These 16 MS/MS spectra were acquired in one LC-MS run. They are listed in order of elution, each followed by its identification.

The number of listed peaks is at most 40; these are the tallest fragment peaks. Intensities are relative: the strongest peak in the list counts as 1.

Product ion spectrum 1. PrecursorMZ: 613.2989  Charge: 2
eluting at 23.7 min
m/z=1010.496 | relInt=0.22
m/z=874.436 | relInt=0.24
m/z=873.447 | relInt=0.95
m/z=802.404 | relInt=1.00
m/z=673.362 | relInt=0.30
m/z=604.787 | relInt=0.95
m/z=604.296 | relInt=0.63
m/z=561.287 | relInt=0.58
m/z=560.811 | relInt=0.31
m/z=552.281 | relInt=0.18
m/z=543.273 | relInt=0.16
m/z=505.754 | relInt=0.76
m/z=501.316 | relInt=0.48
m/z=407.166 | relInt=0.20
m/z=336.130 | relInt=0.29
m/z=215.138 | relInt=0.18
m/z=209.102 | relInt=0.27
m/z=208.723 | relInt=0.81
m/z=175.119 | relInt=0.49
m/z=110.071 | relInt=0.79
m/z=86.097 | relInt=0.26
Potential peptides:
1. QSHAEGDNVLR 99%
Modified residues: none
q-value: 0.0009
Organism: Amycolatopsis mediterranei
Order not fixed by the main ion series: Q1-S2, G6-D7, N8-L10
Peaks accounted for: [(86.10, "imm(L/I)"), (110.07, "imm(H)"), (175.12, "y1"), (209.10, "int HA"), (336.13, "b3-NH3"), (407.17, "b4-NH3"), (501.32, "y4"), (505.75, "y9^2+"), (604.30, "p-H2O^2+"), (604.79, "p-NH3^2+"), (673.36, "y6"), (802.40, "y7"), (873.45, "y8"), (1010.50, "y9")]

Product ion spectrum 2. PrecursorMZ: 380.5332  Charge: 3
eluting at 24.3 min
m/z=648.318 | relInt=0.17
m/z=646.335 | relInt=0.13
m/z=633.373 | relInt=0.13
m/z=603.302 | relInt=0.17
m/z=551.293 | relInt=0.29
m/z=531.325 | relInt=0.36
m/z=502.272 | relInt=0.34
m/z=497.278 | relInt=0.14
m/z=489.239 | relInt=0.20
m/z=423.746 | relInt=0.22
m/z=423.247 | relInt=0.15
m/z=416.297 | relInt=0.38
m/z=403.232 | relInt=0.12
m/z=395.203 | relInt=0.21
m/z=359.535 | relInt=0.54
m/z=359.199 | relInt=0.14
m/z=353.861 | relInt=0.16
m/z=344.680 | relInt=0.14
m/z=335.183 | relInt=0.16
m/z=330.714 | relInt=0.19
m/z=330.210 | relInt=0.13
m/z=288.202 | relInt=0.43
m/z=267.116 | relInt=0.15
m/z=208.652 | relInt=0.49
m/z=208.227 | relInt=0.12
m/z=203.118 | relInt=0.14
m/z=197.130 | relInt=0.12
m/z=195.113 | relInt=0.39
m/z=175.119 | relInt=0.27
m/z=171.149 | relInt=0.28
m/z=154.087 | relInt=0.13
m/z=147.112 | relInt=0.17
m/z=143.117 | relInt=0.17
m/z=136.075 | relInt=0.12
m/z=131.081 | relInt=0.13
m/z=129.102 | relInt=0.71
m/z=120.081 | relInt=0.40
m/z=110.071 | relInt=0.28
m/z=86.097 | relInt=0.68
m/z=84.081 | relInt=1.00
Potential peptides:
1. M(+15.99)FADKDLRK 99%
Modified residues: oxidation on M1
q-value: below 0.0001
Organism: Amycolatopsis mediterranei
Order not fixed by the main ion series: M1-F2, A3-D4, L7-R8
Peaks accounted for: [(84.08, "imm(K-NH3)"), (86.10, "imm(L/I)"), (120.08, "imm(F)"), (129.10, "y1-H2O"), (147.11, "y1"), (208.65, "y3^2+"), (267.12, "a2"), (330.21, "y5^2+"), (359.20, "p-CH4SO^3+"), (416.30, "y3"), (423.25, "y7^2+"), (531.33, "y4")]

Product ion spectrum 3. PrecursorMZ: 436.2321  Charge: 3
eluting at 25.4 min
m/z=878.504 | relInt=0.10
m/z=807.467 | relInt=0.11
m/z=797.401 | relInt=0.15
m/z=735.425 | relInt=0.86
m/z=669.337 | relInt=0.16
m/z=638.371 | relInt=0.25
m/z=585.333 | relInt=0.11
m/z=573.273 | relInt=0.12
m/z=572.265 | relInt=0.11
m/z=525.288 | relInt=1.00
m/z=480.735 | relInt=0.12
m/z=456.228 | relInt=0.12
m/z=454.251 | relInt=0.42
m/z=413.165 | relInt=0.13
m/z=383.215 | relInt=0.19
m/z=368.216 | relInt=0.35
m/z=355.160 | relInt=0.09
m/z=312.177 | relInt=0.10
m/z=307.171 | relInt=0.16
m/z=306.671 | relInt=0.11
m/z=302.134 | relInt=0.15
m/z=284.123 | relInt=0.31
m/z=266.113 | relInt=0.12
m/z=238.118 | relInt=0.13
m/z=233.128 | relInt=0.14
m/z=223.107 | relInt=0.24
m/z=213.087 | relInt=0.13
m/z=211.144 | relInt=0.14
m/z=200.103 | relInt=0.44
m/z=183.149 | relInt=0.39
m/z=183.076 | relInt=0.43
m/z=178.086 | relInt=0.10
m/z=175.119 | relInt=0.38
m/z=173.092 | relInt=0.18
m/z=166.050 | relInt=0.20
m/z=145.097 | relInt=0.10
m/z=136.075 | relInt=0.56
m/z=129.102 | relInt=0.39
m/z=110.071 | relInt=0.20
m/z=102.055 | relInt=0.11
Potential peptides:
1. AQETAAPIAAAHR 99%
Modified residues: none
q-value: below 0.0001
Organism: Amycolatopsis mediterranei
Order not fixed by the main ion series: A1-Q2, E3-A6
Peaks accounted for: [(102.06, "imm(E)"), (110.07, "imm(H)"), (145.10, "int TA-CO"), (173.09, "int TA"), (175.12, "y1"), (183.08, "b2-NH3"), (183.15, "int PI-CO"), (200.10, "b2"), (211.14, "int PI"), (284.12, "int ETA-H2O"), (302.13, "int ETA"), (312.18, "y2"), (368.22, "y7^2+"), (383.22, "y3"), (413.17, "b4-NH3"), (454.25, "y4"), (525.29, "y5"), (572.27, "b6"), (638.37, "y6"), (735.43, "y7")]

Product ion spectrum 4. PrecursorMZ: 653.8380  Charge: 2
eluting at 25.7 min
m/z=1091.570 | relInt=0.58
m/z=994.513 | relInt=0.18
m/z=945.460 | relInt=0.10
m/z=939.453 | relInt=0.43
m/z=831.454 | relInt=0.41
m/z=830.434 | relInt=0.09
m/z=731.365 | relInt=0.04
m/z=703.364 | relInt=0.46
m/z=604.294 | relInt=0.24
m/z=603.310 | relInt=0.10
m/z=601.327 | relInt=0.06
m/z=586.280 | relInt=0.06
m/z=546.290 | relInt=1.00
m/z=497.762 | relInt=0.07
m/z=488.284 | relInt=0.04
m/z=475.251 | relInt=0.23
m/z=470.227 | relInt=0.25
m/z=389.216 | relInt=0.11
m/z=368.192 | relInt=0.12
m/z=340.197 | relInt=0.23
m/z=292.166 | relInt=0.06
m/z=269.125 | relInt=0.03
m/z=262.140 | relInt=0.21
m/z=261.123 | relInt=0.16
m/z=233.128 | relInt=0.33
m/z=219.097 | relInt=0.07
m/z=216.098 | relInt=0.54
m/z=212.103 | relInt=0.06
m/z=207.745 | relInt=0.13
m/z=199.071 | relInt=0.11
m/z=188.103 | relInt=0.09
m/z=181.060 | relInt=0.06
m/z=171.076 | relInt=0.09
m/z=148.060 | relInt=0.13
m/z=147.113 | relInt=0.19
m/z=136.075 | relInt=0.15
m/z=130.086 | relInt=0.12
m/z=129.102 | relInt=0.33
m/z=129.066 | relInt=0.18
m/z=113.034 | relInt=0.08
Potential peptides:
1. TNPYKVEGGVDK 99%
Modified residues: none
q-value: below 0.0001
Organism: Amycolatopsis mediterranei
Order not fixed by the main ion series: K5-V6, G8-V10
Peaks accounted for: [(129.10, "y1-H2O"), (130.09, "y1-NH3"), (136.08, "imm(Y)"), (147.11, "y1"), (188.10, "a2"), (199.07, "b2-NH3"), (212.10, "int NP"), (216.10, "b2"), (233.13, "int PY-CO"), (261.12, "int PY"), (262.14, "y2"), (292.17, "int YK"), (389.22, "int PYK"), (475.25, "y5"), (488.28, "int PYKV"), (497.76, "y9^2+"), (546.29, "y10^2+"), (586.28, "y6-H2O"), (603.31, "y11^2+"), (604.29, "y6"), (831.45, "y8"), (994.51, "y9"), (1091.57, "y10")]

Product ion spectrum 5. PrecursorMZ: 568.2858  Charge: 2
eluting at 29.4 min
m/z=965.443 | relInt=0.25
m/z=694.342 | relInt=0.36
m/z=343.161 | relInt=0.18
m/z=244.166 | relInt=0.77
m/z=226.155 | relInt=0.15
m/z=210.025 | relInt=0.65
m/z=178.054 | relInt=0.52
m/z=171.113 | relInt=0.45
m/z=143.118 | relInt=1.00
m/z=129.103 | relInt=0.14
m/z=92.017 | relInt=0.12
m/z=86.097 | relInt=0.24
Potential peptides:
1. AVDGVYTADPK 90%
Modified residues: none
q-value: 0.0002
Organism: Amycolatopsis mediterranei
Order not fixed by the main ion series: A1-V2, D3-G4, Y6-D9, P10-K11
Peaks accounted for: [(129.10, "y1-H2O"), (143.12, "a2"), (171.11, "b2"), (226.16, "y2-H2O"), (244.17, "y2"), (343.16, "b4"), (694.34, "y6")]

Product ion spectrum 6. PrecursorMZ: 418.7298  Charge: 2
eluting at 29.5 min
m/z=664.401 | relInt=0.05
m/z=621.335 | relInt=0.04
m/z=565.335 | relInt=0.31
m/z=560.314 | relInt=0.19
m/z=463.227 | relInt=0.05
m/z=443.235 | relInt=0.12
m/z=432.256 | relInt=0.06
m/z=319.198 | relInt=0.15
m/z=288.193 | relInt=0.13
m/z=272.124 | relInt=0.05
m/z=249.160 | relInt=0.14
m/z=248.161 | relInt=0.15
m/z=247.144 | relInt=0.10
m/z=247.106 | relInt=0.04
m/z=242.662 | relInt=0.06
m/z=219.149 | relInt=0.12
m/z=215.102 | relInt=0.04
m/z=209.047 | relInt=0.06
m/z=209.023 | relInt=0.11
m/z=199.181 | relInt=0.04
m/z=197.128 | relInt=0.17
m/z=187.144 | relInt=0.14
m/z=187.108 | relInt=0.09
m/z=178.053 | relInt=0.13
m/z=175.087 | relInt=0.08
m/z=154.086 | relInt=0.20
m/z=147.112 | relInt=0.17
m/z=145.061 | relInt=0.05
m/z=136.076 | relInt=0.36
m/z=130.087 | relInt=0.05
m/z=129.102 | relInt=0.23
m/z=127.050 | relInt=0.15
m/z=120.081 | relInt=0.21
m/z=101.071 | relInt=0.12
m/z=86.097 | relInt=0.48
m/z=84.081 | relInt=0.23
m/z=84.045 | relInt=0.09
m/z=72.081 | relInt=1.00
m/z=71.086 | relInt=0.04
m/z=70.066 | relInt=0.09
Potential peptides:
1. GDVFVATK 99%
Modified residues: none
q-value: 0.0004
Organism: Amycolatopsis mediterranei
Order not fixed by the main ion series: G1-D2, F4-V5
Peaks accounted for: [(72.08, "imm(V)"), (84.08, "imm(K-NH3)"), (120.08, "imm(F)"), (129.10, "y1-H2O"), (130.09, "y1-NH3"), (145.06, "a2"), (147.11, "y1"), (248.16, "y2"), (272.12, "b3"), (319.20, "y3"), (565.34, "y5"), (664.40, "y6")]

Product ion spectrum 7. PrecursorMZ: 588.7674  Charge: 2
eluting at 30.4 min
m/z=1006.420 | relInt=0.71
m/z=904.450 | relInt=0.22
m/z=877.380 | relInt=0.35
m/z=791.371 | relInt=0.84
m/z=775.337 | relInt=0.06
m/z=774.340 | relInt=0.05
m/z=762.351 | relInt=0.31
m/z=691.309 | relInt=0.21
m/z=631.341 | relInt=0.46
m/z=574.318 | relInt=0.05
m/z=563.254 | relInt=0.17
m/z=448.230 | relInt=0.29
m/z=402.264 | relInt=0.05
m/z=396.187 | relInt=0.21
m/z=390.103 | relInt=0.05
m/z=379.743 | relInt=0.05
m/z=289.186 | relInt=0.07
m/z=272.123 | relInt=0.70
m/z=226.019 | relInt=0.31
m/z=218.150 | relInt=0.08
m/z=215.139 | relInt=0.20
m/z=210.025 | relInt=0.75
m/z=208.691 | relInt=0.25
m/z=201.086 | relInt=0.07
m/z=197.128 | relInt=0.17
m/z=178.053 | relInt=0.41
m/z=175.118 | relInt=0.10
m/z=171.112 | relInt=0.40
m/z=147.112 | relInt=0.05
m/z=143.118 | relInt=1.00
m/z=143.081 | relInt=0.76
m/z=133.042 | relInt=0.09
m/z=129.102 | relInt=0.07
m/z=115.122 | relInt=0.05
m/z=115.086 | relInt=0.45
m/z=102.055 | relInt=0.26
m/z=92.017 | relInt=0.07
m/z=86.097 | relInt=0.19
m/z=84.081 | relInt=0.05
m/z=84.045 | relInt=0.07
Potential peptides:
1. AVEDAQDSWR 99%
Modified residues: none
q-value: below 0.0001
Organism: Amycolatopsis mediterranei
Order not fixed by the main ion series: A1-V2, S8-W9
Peaks accounted for: [(84.05, "imm(E-H2O)"), (102.06, "imm(E)"), (143.12, "a2"), (171.11, "b2"), (175.12, "y1"), (448.23, "y3"), (563.25, "y4"), (691.31, "y5"), (762.35, "y6"), (877.38, "y7"), (1006.42, "y8")]
Likely also present: AAEIC(+57.02)GGDLAAK, charge 2, m/z 588.29; its peaks: b2 143.08, y1 147.11, y2 218.15, b3 272.12, y3 289.19, y6 574.32, y7 631.34, y8 791.37, y9 904.45

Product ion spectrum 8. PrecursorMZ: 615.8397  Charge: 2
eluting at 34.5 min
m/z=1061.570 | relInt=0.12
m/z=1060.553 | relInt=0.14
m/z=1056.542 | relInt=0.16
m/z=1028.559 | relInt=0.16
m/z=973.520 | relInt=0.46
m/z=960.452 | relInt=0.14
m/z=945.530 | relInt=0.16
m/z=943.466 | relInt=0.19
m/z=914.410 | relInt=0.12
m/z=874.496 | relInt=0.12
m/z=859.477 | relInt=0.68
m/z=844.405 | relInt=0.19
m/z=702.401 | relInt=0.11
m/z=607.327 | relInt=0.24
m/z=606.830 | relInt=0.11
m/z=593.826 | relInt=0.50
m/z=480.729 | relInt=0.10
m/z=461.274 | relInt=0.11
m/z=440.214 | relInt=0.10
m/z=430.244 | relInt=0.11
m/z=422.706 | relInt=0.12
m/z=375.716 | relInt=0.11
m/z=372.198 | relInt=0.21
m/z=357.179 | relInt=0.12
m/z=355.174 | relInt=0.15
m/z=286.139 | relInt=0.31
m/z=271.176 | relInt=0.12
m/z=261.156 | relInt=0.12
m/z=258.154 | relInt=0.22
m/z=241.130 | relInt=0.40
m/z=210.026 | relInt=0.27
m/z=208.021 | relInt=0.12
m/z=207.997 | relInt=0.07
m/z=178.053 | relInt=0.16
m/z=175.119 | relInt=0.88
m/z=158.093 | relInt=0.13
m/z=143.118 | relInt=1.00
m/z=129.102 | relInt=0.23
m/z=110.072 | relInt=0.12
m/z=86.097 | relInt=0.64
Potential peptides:
1. TRNPFNNVIR 99%
Modified residues: none
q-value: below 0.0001
Organism: Amycolatopsis mediterranei
Order not fixed by the main ion series: T1-R2, P4-N7
Peaks accounted for: [(86.10, "imm(L/I)"), (158.09, "y1-NH3"), (175.12, "y1"), (241.13, "b2-NH3"), (258.15, "b2"), (271.18, "y2-NH3"), (355.17, "b3-NH3"), (372.20, "b3"), (422.71, "b7^2+"), (430.24, "y7^2+"), (606.83, "p-H2O^2+"), (607.33, "p-NH3^2+"), (844.41, "b7"), (859.48, "y7"), (943.47, "b8"), (973.52, "y8")]

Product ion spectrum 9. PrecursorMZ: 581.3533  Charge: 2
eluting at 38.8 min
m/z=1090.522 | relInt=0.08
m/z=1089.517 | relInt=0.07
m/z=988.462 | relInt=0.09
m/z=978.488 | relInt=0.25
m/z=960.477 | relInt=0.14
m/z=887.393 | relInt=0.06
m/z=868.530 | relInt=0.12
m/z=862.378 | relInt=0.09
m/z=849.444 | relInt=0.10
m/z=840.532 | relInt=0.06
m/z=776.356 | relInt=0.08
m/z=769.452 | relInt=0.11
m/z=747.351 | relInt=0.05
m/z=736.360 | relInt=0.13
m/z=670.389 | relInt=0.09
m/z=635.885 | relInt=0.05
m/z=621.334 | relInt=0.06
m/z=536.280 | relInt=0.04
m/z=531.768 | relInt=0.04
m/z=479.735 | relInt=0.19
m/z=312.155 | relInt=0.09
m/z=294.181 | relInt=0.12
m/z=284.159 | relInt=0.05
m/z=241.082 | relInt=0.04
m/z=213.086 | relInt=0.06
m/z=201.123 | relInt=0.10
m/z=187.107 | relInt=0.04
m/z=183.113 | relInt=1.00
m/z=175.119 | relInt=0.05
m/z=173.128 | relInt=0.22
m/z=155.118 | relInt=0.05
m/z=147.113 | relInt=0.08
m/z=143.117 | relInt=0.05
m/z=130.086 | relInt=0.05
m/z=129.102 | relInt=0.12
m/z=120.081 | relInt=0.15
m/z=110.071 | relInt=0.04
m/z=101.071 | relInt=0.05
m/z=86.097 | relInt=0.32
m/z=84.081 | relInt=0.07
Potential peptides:
1. RVTEIAVVFK 90%
Modified residues: none
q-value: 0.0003
Organism: Amycolatopsis mediterranei
Order not fixed by the main ion series: R1-A6
Peaks accounted for: [(84.08, "imm(K-NH3)"), (86.10, "imm(L/I)"), (120.08, "imm(F)"), (129.10, "y1-H2O"), (130.09, "y1-NH3"), (147.11, "y1"), (294.18, "y2"), (670.39, "b6"), (769.45, "b7"), (840.53, "a8"), (868.53, "b8")]

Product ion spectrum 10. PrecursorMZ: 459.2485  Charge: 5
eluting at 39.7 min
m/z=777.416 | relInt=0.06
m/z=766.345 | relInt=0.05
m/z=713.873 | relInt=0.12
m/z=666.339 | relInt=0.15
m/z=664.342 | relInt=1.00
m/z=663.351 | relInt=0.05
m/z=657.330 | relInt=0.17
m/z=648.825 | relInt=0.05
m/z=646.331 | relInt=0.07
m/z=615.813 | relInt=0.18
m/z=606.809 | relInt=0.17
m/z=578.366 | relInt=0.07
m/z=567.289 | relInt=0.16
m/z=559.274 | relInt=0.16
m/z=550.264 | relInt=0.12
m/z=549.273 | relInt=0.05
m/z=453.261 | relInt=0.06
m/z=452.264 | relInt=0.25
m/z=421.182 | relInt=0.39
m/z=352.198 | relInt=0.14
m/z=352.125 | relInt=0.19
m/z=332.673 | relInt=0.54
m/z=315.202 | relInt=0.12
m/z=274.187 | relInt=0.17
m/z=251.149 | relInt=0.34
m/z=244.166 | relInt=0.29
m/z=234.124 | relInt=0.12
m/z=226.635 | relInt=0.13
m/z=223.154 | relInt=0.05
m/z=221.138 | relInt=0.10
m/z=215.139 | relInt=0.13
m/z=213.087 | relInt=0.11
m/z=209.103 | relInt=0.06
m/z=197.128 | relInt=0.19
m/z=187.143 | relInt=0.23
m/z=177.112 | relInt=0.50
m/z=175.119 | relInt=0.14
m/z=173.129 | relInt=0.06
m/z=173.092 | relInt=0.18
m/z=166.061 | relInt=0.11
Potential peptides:
1. ATLHTNQGDIHLTLLPDHAPK 90%
Modified residues: none
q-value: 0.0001
Organism: Amycolatopsis mediterranei
Order not fixed by the main ion series: A1-T2, L3-L14, P20-K21
Peaks accounted for: [(173.09, "b2"), (187.14, "int TL-CO"), (197.13, "int TL-H2O"), (209.10, "int HA"), (213.09, "int PD"), (215.14, "int TL"), (223.15, "int LH-CO"), (226.64, "y4^2+"), (244.17, "y2"), (251.15, "int LH"), (315.20, "y3"), (332.67, "y6^2+"), (352.20, "int TLH"), (421.18, "int PDHA"), (452.26, "y4"), (549.27, "y5-H2O"), (550.26, "y5-NH3"), (567.29, "y5"), (646.33, "y6-H2O"), (664.34, "y6"), (777.42, "y7")]

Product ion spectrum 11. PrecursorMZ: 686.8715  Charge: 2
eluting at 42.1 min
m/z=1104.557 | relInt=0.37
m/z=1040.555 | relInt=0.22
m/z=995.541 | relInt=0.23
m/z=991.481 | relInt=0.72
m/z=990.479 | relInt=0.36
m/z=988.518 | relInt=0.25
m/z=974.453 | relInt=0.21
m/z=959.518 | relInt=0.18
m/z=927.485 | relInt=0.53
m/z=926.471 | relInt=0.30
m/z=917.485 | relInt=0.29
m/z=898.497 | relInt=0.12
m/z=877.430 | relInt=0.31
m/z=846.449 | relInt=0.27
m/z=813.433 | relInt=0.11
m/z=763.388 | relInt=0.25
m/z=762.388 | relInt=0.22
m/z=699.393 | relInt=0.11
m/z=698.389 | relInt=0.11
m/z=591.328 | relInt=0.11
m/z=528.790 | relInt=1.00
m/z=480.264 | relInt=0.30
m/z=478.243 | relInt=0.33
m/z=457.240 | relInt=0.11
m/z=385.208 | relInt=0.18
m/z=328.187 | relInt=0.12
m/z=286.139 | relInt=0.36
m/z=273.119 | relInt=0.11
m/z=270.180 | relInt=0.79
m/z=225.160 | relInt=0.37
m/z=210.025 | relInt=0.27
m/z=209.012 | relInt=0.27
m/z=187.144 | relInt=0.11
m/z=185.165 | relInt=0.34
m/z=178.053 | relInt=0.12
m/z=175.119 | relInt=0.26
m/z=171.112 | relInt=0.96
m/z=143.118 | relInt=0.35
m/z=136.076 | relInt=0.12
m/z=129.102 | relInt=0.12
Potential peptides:
1. VAVINNGNLGM(+15.99)VR 99%
Modified residues: oxidation on M11
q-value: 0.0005
Organism: Amycolatopsis mediterranei
Order not fixed by the main ion series: V1-A2, G7-N8, G10-V12
Peaks accounted for: [(143.12, "a2"), (171.11, "b2"), (175.12, "y1"), (270.18, "b3"), (478.24, "y4"), (591.33, "y5"), (698.39, "y7-CH4SO"), (762.39, "y7"), (990.48, "y9")]

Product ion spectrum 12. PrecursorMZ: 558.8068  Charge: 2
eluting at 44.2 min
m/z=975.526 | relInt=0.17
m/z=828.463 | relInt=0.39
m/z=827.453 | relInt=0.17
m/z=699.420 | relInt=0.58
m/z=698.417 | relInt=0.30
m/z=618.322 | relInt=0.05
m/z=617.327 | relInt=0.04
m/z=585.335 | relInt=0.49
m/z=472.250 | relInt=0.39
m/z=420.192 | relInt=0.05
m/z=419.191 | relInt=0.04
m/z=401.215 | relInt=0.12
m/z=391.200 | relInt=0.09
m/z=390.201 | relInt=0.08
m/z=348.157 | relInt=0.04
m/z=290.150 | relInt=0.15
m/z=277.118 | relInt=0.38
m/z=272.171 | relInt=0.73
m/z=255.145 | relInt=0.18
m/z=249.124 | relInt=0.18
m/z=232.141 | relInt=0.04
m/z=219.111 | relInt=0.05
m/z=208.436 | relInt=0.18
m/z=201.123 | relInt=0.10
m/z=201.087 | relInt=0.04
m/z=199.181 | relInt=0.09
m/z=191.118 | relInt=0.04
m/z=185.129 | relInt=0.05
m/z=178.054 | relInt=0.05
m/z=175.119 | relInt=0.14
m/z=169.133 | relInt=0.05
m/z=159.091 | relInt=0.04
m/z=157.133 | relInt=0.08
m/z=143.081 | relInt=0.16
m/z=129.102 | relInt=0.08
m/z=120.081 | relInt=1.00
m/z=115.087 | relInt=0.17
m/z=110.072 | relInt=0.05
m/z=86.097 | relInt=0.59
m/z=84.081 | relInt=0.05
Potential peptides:
1. AAFELLAEPR 99%
Modified residues: none
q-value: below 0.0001
Organism: Amycolatopsis mediterranei
Order not fixed by the main ion series: none
Peaks accounted for: [(86.10, "imm(L/I)"), (115.09, "a2"), (120.08, "imm(F)"), (143.08, "b2"), (157.13, "int LA-CO"), (175.12, "y1"), (185.13, "int LA"), (191.12, "int AF-CO"), (201.09, "int AE"), (219.11, "int AF"), (249.12, "int FE-CO"), (255.15, "y2-NH3"), (272.17, "y2"), (277.12, "int FE"), (290.15, "b3"), (348.16, "int AFE"), (390.20, "int FEL"), (391.20, "a4"), (401.22, "y3"), (419.19, "b4"), (472.25, "y4"), (585.34, "y5"), (698.42, "y6"), (827.45, "y7")]

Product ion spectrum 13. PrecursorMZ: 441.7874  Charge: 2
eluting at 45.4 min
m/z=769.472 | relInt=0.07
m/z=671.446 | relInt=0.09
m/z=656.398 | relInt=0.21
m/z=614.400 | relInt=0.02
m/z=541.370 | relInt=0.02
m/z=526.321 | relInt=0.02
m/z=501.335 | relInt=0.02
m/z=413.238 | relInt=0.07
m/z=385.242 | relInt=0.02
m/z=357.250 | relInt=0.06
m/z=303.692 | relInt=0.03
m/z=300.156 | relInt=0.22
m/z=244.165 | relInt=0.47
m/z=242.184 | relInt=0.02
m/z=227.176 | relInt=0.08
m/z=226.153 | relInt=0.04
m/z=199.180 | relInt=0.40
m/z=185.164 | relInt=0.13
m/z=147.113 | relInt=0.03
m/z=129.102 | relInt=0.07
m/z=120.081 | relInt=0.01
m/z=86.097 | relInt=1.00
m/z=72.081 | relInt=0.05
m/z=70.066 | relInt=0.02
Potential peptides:
1. LLDALLPK 99%
Modified residues: none
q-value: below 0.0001
Organism: Amycolatopsis mediterranei
Order not fixed by the main ion series: none
Peaks accounted for: [(70.07, "imm(P)"), (86.10, "imm(L/I)"), (129.10, "y1-H2O"), (147.11, "y1"), (199.18, "a2"), (226.15, "y2-H2O"), (227.18, "b2"), (244.17, "y2"), (300.16, "int LDA"), (357.25, "y3"), (385.24, "y7^2+"), (413.24, "b4"), (526.32, "b5"), (541.37, "y5"), (656.40, "y6"), (769.47, "y7")]

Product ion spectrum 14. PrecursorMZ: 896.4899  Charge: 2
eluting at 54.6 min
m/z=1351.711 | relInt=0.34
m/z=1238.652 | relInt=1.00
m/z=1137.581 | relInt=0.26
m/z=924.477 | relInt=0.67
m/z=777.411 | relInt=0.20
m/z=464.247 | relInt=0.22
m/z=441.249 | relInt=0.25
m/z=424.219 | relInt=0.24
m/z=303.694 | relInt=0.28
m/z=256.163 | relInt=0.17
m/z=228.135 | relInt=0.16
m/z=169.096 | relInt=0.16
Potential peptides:
1. AALNALTNVFALEYGPK 90%
Modified residues: none
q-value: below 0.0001
Organism: Amycolatopsis mediterranei
Order not fixed by the main ion series: A1-L3, N4-A5, N8-V9, A11-E13, Y14-K17
Peaks accounted for: [(228.14, "int LN"), (256.16, "b3"), (424.22, "b5-NH3"), (441.25, "b5"), (464.25, "y4"), (777.41, "y7"), (924.48, "y8"), (1137.58, "y10"), (1238.65, "y11"), (1351.71, "y12")]

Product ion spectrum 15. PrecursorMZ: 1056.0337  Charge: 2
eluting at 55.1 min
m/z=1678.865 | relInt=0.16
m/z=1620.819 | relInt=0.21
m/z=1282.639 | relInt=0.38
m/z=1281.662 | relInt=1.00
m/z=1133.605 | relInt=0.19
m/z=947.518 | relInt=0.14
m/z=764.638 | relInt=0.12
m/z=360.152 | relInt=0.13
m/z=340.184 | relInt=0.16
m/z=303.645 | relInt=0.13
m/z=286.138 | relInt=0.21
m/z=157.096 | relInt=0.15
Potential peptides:
1. GVEFPDFWSVNATNIVTSK 90%
Modified residues: none
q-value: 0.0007
Organism: Amycolatopsis mediterranei
Order not fixed by the main ion series: G1-V2, P5-W8, S9-V10, N11-K19
Peaks accounted for: [(157.10, "b2"), (286.14, "b3"), (360.15, "int FPD"), (947.52, "y9"), (1133.61, "y11"), (1678.87, "y15")]

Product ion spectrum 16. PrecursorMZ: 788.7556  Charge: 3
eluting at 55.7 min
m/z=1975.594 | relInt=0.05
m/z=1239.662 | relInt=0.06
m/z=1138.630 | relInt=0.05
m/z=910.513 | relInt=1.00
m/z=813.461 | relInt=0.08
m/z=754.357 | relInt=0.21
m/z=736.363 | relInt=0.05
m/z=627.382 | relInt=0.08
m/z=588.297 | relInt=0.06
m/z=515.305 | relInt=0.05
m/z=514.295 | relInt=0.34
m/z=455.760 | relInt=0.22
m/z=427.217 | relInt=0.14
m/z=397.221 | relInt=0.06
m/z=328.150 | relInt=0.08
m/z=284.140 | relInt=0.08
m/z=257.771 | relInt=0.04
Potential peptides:
1. LASSSAAPETPITDLPWLPLER 90%
Modified residues: none
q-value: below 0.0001
Organism: Amycolatopsis mediterranei
Order not fixed by the main ion series: L1-A7, P8-I12, D14-L15, P19-R22
Peaks accounted for: [(284.14, "int PW"), (328.15, "int PET"), (397.22, "int LPW"), (427.22, "int PITD"), (455.76, "y7^2+"), (514.30, "y4"), (588.30, "b7"), (627.38, "y5"), (813.46, "y6"), (910.51, "y7"), (1138.63, "y9"), (1239.66, "y10")]

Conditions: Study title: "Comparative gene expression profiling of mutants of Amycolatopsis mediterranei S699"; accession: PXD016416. The sample derives from Amycolatopsis mediterranei S699. Protease used: trypsin. Run on Q Exactive.